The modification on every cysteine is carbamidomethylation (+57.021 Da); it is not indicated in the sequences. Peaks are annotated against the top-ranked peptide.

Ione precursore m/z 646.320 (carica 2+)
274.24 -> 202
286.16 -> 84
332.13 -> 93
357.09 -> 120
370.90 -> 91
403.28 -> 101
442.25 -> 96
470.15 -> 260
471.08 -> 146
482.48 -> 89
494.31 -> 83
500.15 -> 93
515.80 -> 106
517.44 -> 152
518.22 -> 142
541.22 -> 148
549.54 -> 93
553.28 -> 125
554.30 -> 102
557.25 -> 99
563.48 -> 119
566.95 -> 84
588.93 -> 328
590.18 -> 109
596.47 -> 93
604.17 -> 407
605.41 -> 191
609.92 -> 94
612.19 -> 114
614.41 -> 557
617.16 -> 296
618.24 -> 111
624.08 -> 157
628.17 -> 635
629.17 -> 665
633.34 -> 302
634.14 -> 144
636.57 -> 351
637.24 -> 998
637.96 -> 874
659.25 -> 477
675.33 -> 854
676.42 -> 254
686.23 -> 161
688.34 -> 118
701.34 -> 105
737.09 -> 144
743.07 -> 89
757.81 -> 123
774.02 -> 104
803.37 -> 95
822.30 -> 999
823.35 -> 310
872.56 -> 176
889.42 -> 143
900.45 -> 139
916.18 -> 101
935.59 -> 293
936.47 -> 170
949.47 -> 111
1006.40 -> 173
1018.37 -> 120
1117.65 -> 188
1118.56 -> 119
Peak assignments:
* 274.24 = y2
* 286.16 = b3
* 357.09 = b4
* 403.28 = y3
* 442.25 = a5
* 470.15 = b5
* 500.15 = y4-NH3
* 604.17 = y5
* 617.16 = b6
* 618.24 = b6 isotope
* 637.24 = prec-H2O^2+
* 675.33 = y6
* 676.42 = y6 isotope
* 688.34 = b7
* 822.30 = y7
* 823.35 = y7 isotope
* 889.42 = b9
* 1006.40 = y9
* 1018.37 = b10
Ranking:
1) IGDALM(ox)ASNEVR [0.99]
Monoisotopic mass: 1290.6238 Da
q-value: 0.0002
Protein match: Succinate-semialdehyde dehydrogenase (KP509_07G031600, A0A8T2UD83)
Protein's organism: Ceratopteris richardii
Residues the ladder does not order: I1-D3, S8-N9, V11-R12

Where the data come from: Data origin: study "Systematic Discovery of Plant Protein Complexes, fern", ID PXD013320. Sample origin: Ceratopteris richardii. The sample: run type: fraction series; material: frond extract; extract: native extract, size exclusion chromatography. The proteins had been digested by trypsin. Tandem mass spectra were obtained on Orbitrap Fusion. Fragment m/z values are accurate only to about 0.5.